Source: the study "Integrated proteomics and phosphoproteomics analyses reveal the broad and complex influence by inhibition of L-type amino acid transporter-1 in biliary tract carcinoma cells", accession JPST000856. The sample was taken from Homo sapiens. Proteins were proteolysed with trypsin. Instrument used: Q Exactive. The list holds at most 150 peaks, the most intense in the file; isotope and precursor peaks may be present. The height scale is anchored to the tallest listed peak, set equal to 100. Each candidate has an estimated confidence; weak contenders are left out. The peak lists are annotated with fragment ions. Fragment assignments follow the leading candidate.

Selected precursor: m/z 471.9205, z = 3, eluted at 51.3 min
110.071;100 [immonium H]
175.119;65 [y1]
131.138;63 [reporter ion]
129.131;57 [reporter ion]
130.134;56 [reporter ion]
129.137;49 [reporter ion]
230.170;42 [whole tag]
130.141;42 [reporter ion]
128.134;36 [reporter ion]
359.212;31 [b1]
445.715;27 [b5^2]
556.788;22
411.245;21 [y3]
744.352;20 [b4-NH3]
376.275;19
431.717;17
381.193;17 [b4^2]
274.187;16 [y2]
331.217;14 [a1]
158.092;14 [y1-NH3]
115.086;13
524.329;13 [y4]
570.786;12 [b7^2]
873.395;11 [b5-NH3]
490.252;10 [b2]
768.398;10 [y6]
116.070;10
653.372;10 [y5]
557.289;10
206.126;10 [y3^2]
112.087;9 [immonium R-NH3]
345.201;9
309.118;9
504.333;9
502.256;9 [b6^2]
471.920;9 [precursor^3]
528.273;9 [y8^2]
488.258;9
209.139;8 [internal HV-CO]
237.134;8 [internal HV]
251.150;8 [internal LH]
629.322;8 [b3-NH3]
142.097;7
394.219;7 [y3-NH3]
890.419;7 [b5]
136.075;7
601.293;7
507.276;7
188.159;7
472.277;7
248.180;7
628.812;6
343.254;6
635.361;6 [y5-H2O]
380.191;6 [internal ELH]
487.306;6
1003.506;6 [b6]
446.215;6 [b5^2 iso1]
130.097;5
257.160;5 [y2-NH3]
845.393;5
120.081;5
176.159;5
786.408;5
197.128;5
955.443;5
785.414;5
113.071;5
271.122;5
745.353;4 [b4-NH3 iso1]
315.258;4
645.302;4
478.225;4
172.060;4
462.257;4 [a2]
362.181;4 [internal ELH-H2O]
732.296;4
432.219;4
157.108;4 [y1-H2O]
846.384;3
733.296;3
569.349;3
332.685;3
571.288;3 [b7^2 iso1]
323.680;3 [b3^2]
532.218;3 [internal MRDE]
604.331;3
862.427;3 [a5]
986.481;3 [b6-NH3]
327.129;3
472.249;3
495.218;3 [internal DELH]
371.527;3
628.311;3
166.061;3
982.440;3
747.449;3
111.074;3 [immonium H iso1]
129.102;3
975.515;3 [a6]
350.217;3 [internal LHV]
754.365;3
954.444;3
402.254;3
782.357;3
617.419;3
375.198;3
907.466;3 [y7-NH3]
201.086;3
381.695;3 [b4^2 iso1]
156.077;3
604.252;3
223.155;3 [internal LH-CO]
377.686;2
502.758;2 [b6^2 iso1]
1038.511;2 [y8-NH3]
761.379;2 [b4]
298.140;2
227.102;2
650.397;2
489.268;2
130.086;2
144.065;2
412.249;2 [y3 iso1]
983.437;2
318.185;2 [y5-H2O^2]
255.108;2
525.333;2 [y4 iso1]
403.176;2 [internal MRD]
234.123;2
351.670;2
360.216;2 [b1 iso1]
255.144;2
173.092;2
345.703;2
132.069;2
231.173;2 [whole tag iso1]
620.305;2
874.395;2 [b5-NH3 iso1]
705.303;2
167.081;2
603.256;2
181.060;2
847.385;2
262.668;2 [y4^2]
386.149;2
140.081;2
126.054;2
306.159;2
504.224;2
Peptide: [+229.1629]-EMRDELHVR
Conf.: 99%
PTMs: a TMT 6/10/11-plex tag on the N-terminus | Monoisotopic mass: 1412.7397 Da | Backbone bonds with an ion: 8 of 8 | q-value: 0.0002 | Protein: E3 UFM1-protein ligase 1 (UFL1, O94874)